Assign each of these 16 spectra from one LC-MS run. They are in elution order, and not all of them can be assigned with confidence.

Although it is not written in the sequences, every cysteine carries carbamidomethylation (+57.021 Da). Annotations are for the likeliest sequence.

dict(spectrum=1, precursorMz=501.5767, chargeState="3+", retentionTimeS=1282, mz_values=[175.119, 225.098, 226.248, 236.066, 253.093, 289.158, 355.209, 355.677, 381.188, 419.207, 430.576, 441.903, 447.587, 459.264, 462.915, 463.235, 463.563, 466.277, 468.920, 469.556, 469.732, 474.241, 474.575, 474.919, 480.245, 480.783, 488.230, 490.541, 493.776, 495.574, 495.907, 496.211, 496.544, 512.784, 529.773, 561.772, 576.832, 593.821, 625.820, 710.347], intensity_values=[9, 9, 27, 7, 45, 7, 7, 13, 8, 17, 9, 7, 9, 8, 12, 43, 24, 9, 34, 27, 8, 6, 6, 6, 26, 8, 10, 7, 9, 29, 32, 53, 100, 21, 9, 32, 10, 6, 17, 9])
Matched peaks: 175.119: y1 | 419.207: y3 | 561.772: y9++ | 625.820: y10++ | 463.235: y11+++ | 253.093: b2 | 381.188: b3 | 459.264: b8++ | 355.209: y3-CH4SO | 488.230: y4-H3PO4 | 512.784: y9-H3PO4++ | 529.773: y9-CH4SO++ | 576.832: y10-H3PO4++ | 593.821: y10-CH4SO++ | 493.776: b9-H3PO4++ | 225.098: a2 | 468.920: precursor-H3PO4+++ | 480.245: precursor-CH4SO+++ | 495.574: precursor-H2O+++ | 495.907: precursor-NH3+++
Proposed sequence: DHKPPTLKS[Phospho]PM[Oxidation]R
Conf.: 90%
Chemical formula: C61H104N19O21PS
Bond coverage: 6 of 11

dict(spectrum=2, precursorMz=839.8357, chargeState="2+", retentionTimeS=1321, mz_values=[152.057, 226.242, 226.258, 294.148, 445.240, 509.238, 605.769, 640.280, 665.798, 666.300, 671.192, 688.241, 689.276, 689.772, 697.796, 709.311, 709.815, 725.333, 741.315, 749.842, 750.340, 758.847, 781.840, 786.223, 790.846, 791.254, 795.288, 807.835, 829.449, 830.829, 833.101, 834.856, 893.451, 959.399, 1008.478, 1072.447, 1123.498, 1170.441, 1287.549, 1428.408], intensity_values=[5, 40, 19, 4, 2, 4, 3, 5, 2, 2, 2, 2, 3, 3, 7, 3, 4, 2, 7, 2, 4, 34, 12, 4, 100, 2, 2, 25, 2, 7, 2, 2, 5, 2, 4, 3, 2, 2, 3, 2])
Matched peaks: 294.148: y2 | 509.238: y4 | 893.451: y7 | 1008.478: y8 | 1123.498: y9 | 605.769: y10++ | 689.276: y11++ | 671.192: b6 | 786.223: b7 | 1170.441: b10 | 445.240: y4-CH4SO | 829.449: y7-CH4SO | 640.280: y11-H3PO4++ | 697.796: y12-H3PO4++ | 741.315: y13-H3PO4++ | 688.241: b7-H3PO4 | 1072.447: b10-H3PO4 | 1287.549: b12-H3PO4 | 790.846: precursor-H3PO4++ | 807.835: precursor-CH4SO++ | 830.829: precursor-H2O++ | 689.772: y11++ iso1
Proposed sequence: VSDS[Phospho]SDDLRDSQM[Oxidation]K
Conf.: 90%
Next best: VSDSS[Phospho]DDLRDSQM[Oxidation]K (5%)
Localization is not certain.
Chemical formula: C61H104N19O32PS
Bond coverage: 7 of 13

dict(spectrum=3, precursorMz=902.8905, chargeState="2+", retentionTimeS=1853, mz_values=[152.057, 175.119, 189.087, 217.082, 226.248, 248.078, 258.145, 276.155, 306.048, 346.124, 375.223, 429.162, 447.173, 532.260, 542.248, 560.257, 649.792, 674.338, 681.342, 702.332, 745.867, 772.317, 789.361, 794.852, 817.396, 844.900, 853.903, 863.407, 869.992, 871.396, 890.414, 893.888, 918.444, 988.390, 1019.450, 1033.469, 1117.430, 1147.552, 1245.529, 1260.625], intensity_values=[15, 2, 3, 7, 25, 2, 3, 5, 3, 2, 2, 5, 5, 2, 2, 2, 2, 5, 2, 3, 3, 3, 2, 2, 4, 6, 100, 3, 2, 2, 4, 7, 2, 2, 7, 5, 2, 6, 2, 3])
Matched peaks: 276.155: y2 | 375.223: y3 | 772.317: y6 | 988.390: y8 | 1117.430: y9 | 1245.529: y10 | 794.852: y13++ | 217.082: b2 | 346.124: b3 | 447.173: b4 | 560.257: b5 | 817.396: b7 | 918.444: b8 | 1033.469: b9 | 258.145: y2-H2O | 674.338: y6-H3PO4 | 789.361: y7-H3PO4 | 890.414: y8-H3PO4 | 1019.450: y9-H3PO4 | 1147.552: y10-H3PO4 | 1260.625: y11-H3PO4 | 681.342: y12-H3PO4++ | 745.867: y13-H3PO4++ | 429.162: b4-H2O | 542.248: b5-H2O | 189.087: a2 | 532.260: a5 | 853.903: precursor-H3PO4++ | 893.888: precursor-H2O++
Proposed sequence: SEETLKETDTES[Phospho]VEK
Conf.: 55%
Next best: SEETLKETDT[Phospho]ESVEK (40%)
Localization is not certain.

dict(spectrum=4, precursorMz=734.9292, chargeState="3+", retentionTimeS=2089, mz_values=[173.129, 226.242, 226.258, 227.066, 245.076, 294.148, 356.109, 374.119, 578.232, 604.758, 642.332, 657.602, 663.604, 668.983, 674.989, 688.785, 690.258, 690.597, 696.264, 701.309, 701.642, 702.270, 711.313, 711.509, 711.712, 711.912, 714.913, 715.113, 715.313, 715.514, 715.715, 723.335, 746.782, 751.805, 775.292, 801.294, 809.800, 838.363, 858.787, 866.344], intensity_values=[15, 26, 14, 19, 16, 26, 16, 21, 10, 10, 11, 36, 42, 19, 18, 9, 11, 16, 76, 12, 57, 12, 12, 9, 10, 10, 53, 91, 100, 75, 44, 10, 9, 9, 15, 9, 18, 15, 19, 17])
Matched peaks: 294.148: y2 | 723.335: y6 | 838.363: y7 | 746.782: y13++ | 775.292: y14++ | 858.787: y15++ | 245.076: b2 | 374.119: b3 | 604.758: y11-H3PO4++ | 809.800: y15-H3PO4++ | 866.344: y16-H3PO4++ | 227.066: b2-H2O | 356.109: b3-H2O | 702.270: precursor-H3PO4+++
Proposed sequence: EDELS[Phospho]GGESS[Phospho]DVDADKDM[Oxidation]K
Conf.: 50%
Next best: EDELS[Phospho]GGES[Phospho]SDVDADKDM[Oxidation]K (45%)
Localization is not certain.

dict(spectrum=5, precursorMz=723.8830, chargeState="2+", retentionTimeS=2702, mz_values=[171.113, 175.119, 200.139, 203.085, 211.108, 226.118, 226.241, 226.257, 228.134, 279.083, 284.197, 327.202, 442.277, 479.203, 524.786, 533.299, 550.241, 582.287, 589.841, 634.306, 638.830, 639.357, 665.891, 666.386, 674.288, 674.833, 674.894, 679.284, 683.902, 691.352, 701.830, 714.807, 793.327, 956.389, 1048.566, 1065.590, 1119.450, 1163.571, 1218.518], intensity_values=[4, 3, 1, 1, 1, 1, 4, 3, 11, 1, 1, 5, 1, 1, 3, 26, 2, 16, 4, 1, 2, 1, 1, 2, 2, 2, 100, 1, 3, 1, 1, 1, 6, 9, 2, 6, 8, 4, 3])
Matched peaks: 175.119: y1 | 1163.571: y9 | 582.287: y9++ | 638.830: y10++ | 171.113: b2 | 284.197: b3 | 1065.590: y9-H3PO4 | 533.299: y9-H3PO4++ | 589.841: y10-H3PO4++ | 674.894: precursor-H3PO4++ | 226.118: internal PQ
Proposed sequence: VAIPQAQQS[Phospho]LRR
Conf.: 90%
Chemical formula: C58H104N21O20P
Bond coverage: 3 of 11

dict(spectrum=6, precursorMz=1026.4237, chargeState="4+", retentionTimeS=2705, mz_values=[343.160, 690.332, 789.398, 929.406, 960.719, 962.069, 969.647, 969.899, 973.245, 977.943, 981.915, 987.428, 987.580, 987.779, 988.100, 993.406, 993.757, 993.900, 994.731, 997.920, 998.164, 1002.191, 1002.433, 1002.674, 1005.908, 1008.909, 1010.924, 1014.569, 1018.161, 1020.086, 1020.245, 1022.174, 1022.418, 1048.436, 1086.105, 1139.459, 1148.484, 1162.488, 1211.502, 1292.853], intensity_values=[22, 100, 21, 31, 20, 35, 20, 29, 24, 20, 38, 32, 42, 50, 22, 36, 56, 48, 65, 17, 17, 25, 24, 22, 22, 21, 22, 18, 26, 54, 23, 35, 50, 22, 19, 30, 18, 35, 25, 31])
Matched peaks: 690.332: y6 | 789.398: y7 | 1148.484: y20++ | 1086.105: y28+++ | 343.160: b3 | 977.943: y18-H3PO4++ | 1022.174: precursor-NH3++++ | 1022.418: precursor-NH3++++ iso1
Proposed sequence: DINEM[Oxidation]EVDSKQEDEENETEDAKHSES[Phospho]AQVPEESTK
Conf.: 40%
Next best: DINEM[Oxidation]EVDSKQEDEENETEDAKHS[Phospho]ESAQVPEESTK (15%); other (45%)
Localization is not certain.

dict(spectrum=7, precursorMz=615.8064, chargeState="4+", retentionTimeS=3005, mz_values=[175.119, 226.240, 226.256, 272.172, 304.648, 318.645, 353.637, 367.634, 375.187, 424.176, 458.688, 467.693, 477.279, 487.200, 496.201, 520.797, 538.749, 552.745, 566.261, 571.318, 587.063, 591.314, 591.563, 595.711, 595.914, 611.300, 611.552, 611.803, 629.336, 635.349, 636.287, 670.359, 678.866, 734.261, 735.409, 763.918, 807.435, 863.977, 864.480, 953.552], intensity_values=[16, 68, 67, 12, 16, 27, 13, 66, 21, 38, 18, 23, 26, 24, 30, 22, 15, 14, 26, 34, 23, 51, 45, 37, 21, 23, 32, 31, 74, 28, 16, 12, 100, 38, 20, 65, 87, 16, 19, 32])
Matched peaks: 175.119: y1 | 629.336: y6 | 953.552: y9 | 477.279: y9++ | 520.797: y10++ | 571.318: y11++ | 635.349: y12++ | 678.866: y13++ | 735.409: y14++ | 763.918: y15++ | 807.435: y16++ | 863.977: y17++ | 734.261: b6 | 367.634: b6++ | 424.176: b7++ | 467.693: b8++ | 496.201: b9++ | 552.745: b10++ | 611.300: b17+++ | 636.287: b6-H3PO4 | 318.645: b6-H3PO4++ | 375.187: b7-H3PO4++ | 458.688: b8-H2O++ | 487.200: b9-H2O++ | 591.314: precursor-H3PO4++++ | 611.552: precursor-NH3++++ | 591.563: precursor-H3PO4++++ iso1 | 611.803: precursor-NH3++++ iso1 | 864.480: y17++ iso1
Proposed sequence: RS[Phospho]HSGELSGLSQTSPVKPGSVNR
Conf.: 55%
Next best: RSHS[Phospho]GELSGLSQTSPVKPGSVNR (45%)
Localization is not certain.

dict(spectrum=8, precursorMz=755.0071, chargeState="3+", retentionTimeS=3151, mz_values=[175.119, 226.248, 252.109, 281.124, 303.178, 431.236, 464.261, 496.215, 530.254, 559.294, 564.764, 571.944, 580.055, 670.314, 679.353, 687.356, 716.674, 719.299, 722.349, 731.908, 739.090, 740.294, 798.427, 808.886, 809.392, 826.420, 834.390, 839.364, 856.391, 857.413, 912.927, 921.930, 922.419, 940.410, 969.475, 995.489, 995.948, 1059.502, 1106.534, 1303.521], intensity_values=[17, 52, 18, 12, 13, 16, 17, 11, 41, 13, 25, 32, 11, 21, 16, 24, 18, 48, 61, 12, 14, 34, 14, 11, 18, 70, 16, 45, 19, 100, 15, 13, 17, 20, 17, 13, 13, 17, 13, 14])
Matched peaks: 175.119: y1 | 303.178: y2 | 431.236: y3 | 559.294: y4 | 687.356: y5 | 834.390: y6 | 1059.502: y8 | 530.254: y8++ | 719.299: y11++ | 252.109: b2 | 464.261: b4 | 679.353: b7 | 826.420: b8 | 564.764: y9-H3PO4++ | 809.392: b8-NH3 | 1106.534: b11-H3PO4 | 798.427: a8 | 722.349: precursor-H3PO4+++
Proposed sequence: HNLVTGGFPNS[Phospho]PQM[Oxidation]QQQQR
Conf.: 99%
Chemical formula: C91H144N31O33PS
Bond coverage: 11 of 18
Probably co-isolated: DGSSHQGAVTSM[Oxidation]EPNEGTFVLHNENNTK (4+), giving 740.294: b8 | 839.364: b9 | 856.391: y7 | 940.410: b10 | 969.475: y8 | 1303.521: b13

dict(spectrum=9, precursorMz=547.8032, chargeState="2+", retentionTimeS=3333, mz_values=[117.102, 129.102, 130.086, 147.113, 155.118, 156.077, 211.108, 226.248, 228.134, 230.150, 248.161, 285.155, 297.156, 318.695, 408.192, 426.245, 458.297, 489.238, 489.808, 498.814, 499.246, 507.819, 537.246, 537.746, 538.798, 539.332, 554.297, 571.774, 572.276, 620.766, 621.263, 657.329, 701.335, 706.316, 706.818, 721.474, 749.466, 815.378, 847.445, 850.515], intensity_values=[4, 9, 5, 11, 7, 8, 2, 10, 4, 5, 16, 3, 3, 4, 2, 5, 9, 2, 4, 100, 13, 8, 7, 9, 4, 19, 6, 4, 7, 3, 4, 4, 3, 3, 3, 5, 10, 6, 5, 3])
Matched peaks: 147.113: y1 | 248.161: y2 | 458.297: y4 | 847.445: b7 | 129.102: y1-H2O | 130.086: y1-NH3 | 230.150: y2-H2O | 426.245: b4-H3PO4 | 539.332: b5-H3PO4 | 318.695: b6-H3PO4++ | 749.466: b7-H3PO4 | 850.515: b8-H3PO4 | 498.814: precursor-H3PO4++ | 538.798: precursor-H2O++
Proposed sequence: RSLS[Phospho]IPITK
Conf.: 75%
Next best: RS[Phospho]LSIPITK (25%)
Localization is not certain.

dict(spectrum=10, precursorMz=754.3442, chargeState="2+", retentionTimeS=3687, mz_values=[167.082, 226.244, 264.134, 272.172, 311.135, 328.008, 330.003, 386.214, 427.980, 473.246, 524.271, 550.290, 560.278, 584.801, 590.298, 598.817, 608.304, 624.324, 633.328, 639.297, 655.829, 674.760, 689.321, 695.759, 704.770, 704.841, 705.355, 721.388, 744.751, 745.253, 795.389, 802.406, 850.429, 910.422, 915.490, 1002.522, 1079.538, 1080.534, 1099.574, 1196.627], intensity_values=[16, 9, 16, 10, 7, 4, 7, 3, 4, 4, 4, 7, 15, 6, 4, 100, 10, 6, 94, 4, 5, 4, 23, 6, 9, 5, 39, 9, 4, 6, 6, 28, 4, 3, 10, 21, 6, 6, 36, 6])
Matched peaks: 272.172: y2 | 386.214: y3 | 473.246: y4 | 560.278: y5 | 689.321: y6 | 802.406: y7 | 915.490: y8 | 1002.522: y9 | 1099.574: y10 | 550.290: y10++ | 1196.627: y11 | 598.817: y11++ | 590.298: y11-NH3++ | 633.328: y12-H3PO4++ | 311.135: b4-H3PO4 | 608.304: b7-H3PO4 | 721.388: b8-H3PO4 | 850.429: b9-H3PO4 | 705.355: precursor-H3PO4++
Proposed sequence: SGS[Phospho]PPSLLESSNPR
Conf.: 95%
Chemical formula: C59H99N18O26P
Bond coverage: 10 of 13

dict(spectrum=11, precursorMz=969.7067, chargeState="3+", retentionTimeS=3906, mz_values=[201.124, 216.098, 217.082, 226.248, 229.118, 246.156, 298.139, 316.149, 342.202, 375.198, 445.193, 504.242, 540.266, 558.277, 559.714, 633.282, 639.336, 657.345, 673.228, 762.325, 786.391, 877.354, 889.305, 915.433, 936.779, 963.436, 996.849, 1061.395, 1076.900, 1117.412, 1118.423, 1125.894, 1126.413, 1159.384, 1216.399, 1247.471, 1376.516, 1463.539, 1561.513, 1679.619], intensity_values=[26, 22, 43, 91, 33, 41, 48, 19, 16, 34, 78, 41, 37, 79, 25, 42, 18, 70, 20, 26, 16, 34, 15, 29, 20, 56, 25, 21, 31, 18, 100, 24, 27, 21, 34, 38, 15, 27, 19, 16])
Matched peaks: 246.156: y2 | 375.198: y3 | 504.242: y4 | 633.282: y5 | 762.325: y6 | 877.354: y7 | 1159.384: y9 | 1216.399: y10 | 673.228: y11++ | 1561.513: y13 | 889.305: y15++ | 996.849: y17++ | 1125.894: y19++ | 217.082: b2 | 316.149: b3 | 445.193: b4 | 558.277: b5 | 657.345: b6 | 786.391: b7 | 915.433: b8 | 1061.395: y9-H3PO4 | 1118.423: y10-H3PO4 | 559.714: y10-H3PO4++ | 1247.471: y11-H3PO4 | 1376.516: y12-H3PO4 | 1463.539: y13-H3PO4 | 1679.619: y15-H3PO4 | 1076.900: y19-H3PO4++ | 298.139: b3-H2O | 540.266: b5-H2O | 639.336: b6-H2O | 201.124: internal TV | 216.098: internal SQ | 229.118: internal VE | 342.202: internal VEL
Proposed sequence: DTVELVEESQSESEEGS[Phospho]DDEEEEAR
Conf.: 99%
Chemical formula: C110H172N29O61P
Bond coverage: 18 of 24

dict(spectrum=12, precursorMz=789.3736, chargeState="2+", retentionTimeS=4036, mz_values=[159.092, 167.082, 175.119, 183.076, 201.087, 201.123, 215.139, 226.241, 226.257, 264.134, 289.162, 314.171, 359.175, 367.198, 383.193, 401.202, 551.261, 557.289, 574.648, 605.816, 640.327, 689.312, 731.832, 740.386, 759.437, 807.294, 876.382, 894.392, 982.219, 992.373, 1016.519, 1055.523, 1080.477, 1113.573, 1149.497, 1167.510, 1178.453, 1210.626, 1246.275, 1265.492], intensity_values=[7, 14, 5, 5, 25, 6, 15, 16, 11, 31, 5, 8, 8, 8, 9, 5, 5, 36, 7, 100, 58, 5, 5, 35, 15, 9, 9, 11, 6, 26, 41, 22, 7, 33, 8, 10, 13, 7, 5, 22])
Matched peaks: 175.119: y1 | 759.437: y7 | 1016.519: y9 | 1113.573: y10 | 557.289: y10++ | 1210.626: y11 | 605.816: y11++ | 689.312: y12++ | 201.123: b2 | 640.327: y12-H3PO4++ | 367.198: b4-H3PO4 | 740.386: precursor-H3PO4++
Proposed sequence: SLS[Phospho]PPPCPSTVTVR
Conf.: 90%
Chemical formula: C64H109N18O24PS
Bond coverage: 6 of 13

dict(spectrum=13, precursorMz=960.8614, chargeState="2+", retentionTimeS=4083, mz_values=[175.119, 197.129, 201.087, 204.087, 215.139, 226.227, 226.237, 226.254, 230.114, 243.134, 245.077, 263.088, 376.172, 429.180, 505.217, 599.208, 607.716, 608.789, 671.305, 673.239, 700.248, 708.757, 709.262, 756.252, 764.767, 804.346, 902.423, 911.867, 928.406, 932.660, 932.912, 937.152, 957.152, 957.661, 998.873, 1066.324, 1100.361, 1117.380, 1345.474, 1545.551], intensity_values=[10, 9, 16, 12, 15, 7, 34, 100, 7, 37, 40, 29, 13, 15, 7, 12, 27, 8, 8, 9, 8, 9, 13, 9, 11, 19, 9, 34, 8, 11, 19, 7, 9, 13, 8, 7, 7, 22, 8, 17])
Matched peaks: 263.088: y2 | 376.172: y3 | 505.217: y4 | 804.346: y7 | 1117.380: b10 | 1345.474: b12 | 1545.551: b14 | 245.077: y2-H2O | 1100.361: b10-NH3 | 429.180: internal PMAE | 671.305: internal PMAELE
Proposed sequence: NNNDNNNSDDPMAELED
Conf.: 90%
Chemical formula: C72H109N23O37S
Bond coverage: 5 of 16

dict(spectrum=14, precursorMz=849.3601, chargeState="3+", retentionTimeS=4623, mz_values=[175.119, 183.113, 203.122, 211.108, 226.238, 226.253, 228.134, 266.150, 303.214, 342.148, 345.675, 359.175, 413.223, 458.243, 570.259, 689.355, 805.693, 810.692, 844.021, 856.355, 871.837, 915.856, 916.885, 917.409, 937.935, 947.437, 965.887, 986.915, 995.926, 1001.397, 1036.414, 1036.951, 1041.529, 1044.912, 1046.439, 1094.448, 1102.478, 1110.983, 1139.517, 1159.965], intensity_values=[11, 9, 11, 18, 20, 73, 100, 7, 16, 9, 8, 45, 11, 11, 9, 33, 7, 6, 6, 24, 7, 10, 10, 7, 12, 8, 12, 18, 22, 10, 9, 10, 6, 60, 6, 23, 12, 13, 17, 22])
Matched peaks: 175.119: y1 | 303.214: y2 | 689.355: y6 | 856.355: y7 | 1139.517: y10 | 570.259: y10++ | 871.837: y15++ | 1001.397: y18++ | 1044.912: y19++ | 1094.448: y20++ | 1159.965: y21++ | 228.134: b2 | 359.175: b3 | 458.243: b4 | 1041.529: y10-H3PO4 | 916.885: y17-H3PO4++ | 995.926: y19-H3PO4++ | 1110.983: y21-H3PO4++ | 211.108: b2-NH3 | 342.148: b3-NH3
Proposed sequence: LNMVSATSFDSSS[Phospho]PSVS[Phospho]PSSDKR
Conf.: 65%
Next best: LNMVSATSFDS[Phospho]SSPSVS[Phospho]PSSDKR (15%); LNMVSATSFDSS[Phospho]SPSVS[Phospho]PSSDKR (10%)
Localization is not certain.

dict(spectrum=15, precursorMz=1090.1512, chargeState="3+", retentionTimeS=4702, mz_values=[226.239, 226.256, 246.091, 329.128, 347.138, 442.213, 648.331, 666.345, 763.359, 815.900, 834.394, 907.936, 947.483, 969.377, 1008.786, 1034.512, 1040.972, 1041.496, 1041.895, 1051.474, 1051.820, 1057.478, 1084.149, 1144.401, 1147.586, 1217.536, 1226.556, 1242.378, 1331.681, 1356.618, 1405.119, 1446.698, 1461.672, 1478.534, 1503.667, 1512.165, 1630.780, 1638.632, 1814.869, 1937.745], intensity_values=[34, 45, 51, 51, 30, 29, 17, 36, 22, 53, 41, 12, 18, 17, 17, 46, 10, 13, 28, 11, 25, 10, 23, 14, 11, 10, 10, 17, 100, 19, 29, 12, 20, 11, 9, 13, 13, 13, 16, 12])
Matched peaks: 648.331: y6 | 763.359: y7 | 834.394: y8 | 947.483: y9 | 1034.512: y10 | 1147.586: y11 | 1331.681: y13 | 666.345: y13++ | 1446.698: y14 | 1630.780: y16 | 815.900: y16++ | 1814.869: y18 | 907.936: y18++ | 1405.119: y27++ | 1461.672: y28++ | 1512.165: y29++ | 246.091: b2 | 347.138: b3 | 1638.632: b15 | 1937.745: b18 | 969.377: b18++ | 1226.556: y24-H3PO4++ | 1503.667: y29-NH3++ | 329.128: b3-H2O | 442.213: b4-H2O | 1057.478: precursor-H3PO4+++ | 1084.149: precursor-H2O+++
Proposed sequence: NMTLGTTSS[Phospho]QSHEPSPSDPSLSLADNTNATK
Conf.: 30%
Next best: NMTLGTTS[Phospho]SQSHEPSPSDPSLSLADNTNATK (30%); NMTLGTTSSQS[Phospho]HEPSPSDPSLSLADNTNATK (25%); other (15%)
Localization is not certain.

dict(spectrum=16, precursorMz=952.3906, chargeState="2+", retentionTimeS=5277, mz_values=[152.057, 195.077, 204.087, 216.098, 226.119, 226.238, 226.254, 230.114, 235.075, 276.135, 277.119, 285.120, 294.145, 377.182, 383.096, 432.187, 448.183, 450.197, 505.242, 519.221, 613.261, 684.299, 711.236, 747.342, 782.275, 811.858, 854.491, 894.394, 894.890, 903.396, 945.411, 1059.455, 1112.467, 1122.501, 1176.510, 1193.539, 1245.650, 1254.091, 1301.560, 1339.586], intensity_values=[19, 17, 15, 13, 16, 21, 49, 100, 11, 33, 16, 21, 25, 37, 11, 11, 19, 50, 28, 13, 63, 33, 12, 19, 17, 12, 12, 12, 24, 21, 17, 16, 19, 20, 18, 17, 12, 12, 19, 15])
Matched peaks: 294.145: y2 | 711.236: y5 | 782.275: y6 | 230.114: b2 | 377.182: b3 | 505.242: b4 | 747.342: b7 | 1122.501: b11 | 1193.539: b12 | 276.135: y2-H2O | 277.119: y2-NH3 | 450.197: y4-H3PO4 | 613.261: y5-H3PO4 | 684.299: y6-H3PO4 | 945.411: y9-H3PO4 | 1059.455: y10-H3PO4 | 1301.560: y13-H3PO4 | 1176.510: b12-NH3 | 903.396: precursor-H3PO4++ | 216.098: internal SQ | 383.096: internal S[Phospho]SQ
Proposed sequence: TQFQGGQNGGFAYS[Phospho]SQF
Conf.: 55%
Next best: TQFQGGQNGGFAYSS[Phospho]QF (40%)
Localization is not certain.

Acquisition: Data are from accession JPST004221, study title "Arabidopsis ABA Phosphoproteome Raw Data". Sample from Arabidopsis thaliana. Experimental condition: strain: Col-0; genotype: wild type; material: root; treatment: abscisic acid (ABA); dose: 50 µM; time: 0 min; extract: phosphopeptide enrichment (HAMMOC). Digested with trypsin. Mass spectrometer Q Exactive, fragmentation HCD.